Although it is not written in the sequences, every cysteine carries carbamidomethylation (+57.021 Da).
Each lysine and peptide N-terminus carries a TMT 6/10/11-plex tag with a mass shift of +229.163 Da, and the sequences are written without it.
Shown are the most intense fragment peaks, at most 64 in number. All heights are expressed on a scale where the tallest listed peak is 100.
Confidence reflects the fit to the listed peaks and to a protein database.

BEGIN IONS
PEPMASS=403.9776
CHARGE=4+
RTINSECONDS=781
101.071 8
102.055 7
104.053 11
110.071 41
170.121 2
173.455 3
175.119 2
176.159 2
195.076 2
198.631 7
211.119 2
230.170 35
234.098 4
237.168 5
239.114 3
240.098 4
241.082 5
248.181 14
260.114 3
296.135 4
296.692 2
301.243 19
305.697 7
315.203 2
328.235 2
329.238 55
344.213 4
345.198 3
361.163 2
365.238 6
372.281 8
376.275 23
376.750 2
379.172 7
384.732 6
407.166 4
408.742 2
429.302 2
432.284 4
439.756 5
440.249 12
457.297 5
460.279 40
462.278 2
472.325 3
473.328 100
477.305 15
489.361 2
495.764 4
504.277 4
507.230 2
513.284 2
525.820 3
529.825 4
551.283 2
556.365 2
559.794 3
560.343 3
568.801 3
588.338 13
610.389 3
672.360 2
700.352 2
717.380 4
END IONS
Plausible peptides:
1) VMQEQGTHPK, probability 0.99
Mods: only the fixed ones
Elemental formula: C64[13C]8H119N17[15N]2O20S
Theoretical neutral mass: 1611.8809 Da
Error: +0.3 ppm
Matched intensity: 75%
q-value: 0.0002
Organism: Homo sapiens
Assigned peaks: 101.07 -> imm(Q) | 102.06 -> imm(E) | 104.05 -> imm(M) | 110.07 -> imm(H) | 211.12 -> internal-TH-CO | 230.17 -> tag ion | 237.17 -> y2++ | 239.11 -> internal-TH | 296.14 -> internal-GTH | 301.24 -> a1+ | 305.70 -> y3++ | 329.24 -> b1+ | 376.28 -> y1+ | 384.73 -> y5++ | 432.28 -> a2+ | 439.76 -> y6-H2O++ | 440.25 -> y6-NH3++ | 460.28 -> b2+ | 473.33 -> y2+ | 504.28 -> y7-H2O++ | 513.28 -> y7++ | 560.34 -> a3+ | 568.80 -> y8-NH3++ | 588.34 -> b3+ | 610.39 -> y3+ | 700.35 -> b4-NH3+ | 717.38 -> b4+

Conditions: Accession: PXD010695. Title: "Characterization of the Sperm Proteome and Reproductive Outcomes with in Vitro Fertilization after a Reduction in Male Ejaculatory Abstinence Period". Material from Homo sapiens was analysed. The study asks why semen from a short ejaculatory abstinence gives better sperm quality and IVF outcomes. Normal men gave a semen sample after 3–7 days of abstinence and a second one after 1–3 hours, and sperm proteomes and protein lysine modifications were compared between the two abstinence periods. Sample conditions: material: sperm from semen; clinical group: normal. Digestion enzyme: trypsin. Instrument and fragmentation method: Orbitrap Fusion, HCD.